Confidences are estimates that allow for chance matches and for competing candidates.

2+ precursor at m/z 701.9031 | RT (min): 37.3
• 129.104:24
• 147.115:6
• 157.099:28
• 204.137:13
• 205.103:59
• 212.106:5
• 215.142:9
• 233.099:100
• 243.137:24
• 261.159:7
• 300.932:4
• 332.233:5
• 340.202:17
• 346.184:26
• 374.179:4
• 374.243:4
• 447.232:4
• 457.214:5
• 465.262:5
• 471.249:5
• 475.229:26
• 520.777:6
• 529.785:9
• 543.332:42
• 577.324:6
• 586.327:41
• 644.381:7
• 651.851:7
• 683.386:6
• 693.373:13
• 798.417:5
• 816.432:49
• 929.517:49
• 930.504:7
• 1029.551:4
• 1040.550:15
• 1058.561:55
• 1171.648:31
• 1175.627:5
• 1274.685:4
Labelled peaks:
| m/z | ion |
|---|---|
| 129.104 | y1-H2O |
| 147.115 | y1 |
| 261.159 | y2 |
| 374.243 | y3 |
| 693.373 | precursor-NH3++ |
| 930.504 | b8 |
| 1029.551 | b9 |
| 1175.627 | y10 |
| 1274.685 | y11 |
Peptide call: KVEEETTLVLNK
Estimated confidence: 0.90
PTMs: none | Theoretical neutral mass: 1401.7715 Da | Intensity explained: 10% | Cleavages seen: 6 of 11 | Source protein: Alpha-keto-acid decarboxylase (RAK27_02495, A0AAW9JPW6) | Residues: 186-197 | Observed mass: 1401.792 Da
Likely also present: TMIELDGTPNKGK (2+, m/z 702.37): y2 204.137, b2 233.099, y3 332.233, b3 346.184, b4 475.229, y5 543.332, y6 644.381, y8 816.432, y9 929.517, y10 1058.561, y11 1171.648

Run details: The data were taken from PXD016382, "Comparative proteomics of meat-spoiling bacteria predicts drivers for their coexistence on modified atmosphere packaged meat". Recorded for this sample: material: bacterial cells; medium: meat simulation medium; time: exponential growth phase. Proteins were proteolysed with trypsin. The spectra come from Q Exactive HF-X, and fragmentation was by HCD.